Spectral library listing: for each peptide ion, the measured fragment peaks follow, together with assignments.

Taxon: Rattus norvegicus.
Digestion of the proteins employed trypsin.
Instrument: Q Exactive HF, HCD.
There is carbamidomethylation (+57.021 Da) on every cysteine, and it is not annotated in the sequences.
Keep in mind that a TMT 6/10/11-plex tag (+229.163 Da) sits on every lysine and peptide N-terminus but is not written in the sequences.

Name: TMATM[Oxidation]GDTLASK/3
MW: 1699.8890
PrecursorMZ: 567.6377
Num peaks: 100
101.0716 15
104.0534 6 immonium M
110.0718 55
110.0798 6
120.0815 6
136.0761 8
157.1336 6
173.1495 6
175.1194 11
175.1568 7
176.1603 9
195.0877 6
216.8920 6
230.1705 100 cleaved tag
248.1819 22
256.0941 5
256.6733 5
257.1716 16
304.2909 10
307.6968 12
316.2657 6
331.2201 13 b1
343.2551 14
344.2140 23
345.1997 9
376.2765 80 y1
382.1866 9
396.7149 5
400.2737 5
433.2977 7
440.8062 8
446.2531 6
463.3110 31 y2
470.7502 7
473.3386 6
479.7573 6
484.7459 8
485.2405 6
490.3182 12
493.7584 10
494.2504 5
494.9250 8
511.3477 15
512.3434 11
513.3401 17
516.3319 6 y3-H2O
527.2939 5
527.7444 6
529.2724 21
533.2955 10 b3
534.3455 45 y3
539.3362 7
540.3369 43
544.3270 6
545.3250 8
558.3687 30
558.8558 12
570.2975 9
585.8126 11
603.4039 9
613.3516 12
614.3701 14
616.3326 11 b4-H2O
631.3632 19
634.3489 14 b4
642.3572 6
643.3613 11
647.4276 6 y4
677.3835 5
677.8513 7
693.2834 9
729.4109 11
730.4327 6
737.4365 9
741.8876 9
772.4291 10
772.9282 18
773.4353 20
774.4290 12
775.4738 6
781.3785 6 b5
788.4741 8
789.4687 14
790.4895 8
791.4920 8
804.4835 9
822.3849 8
840.4384 6
904.5255 6
953.4334 6 b7
968.4662 10
969.4763 12
975.5182 28
976.5320 44
977.5480 34
978.5666 38
981.5848 6
982.5675 6
988.5060 8
1036.4591 7 b8-H2O
Probability: 99%

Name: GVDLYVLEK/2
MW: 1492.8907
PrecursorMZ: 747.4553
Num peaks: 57
110.0717 6
120.0812 5
136.0768 5 immonium Y
173.1501 8
175.1202 5
176.1599 8
188.1609 7
229.1691 6
230.1709 100 cleaved tag
243.6369 5
248.1810 24
287.1938 12 b1
304.2870 9
315.2587 22
343.2554 35
355.8026 4
358.2686 10 a2
376.2750 63 y1
386.2632 16 b2
408.6915 5
447.3138 21
474.2931 19
501.2892 71 b3
505.3163 22 y2
555.9637 4
561.3334 10
576.3571 30
587.3820 7
614.3770 21 b4
618.4058 26 y3
691.3896 18
692.3710 19
693.2372 5
704.3735 20
717.4805 17 y4
739.4174 11
777.4427 29 b5
804.4774 14
805.4636 11
876.4996 21 b6
880.5341 18 y5
920.4714 35
935.5218 6
989.5987 11 b7
993.6237 25 y6
1022.5505 19
1049.5336 13
1108.6572 14 y7
1118.6370 15 b8
1120.5795 6
1153.5765 32
1264.7433 7
1266.6909 13
1335.7883 14
1336.7766 23
1337.7476 42
1338.7207 46
Probability: 99%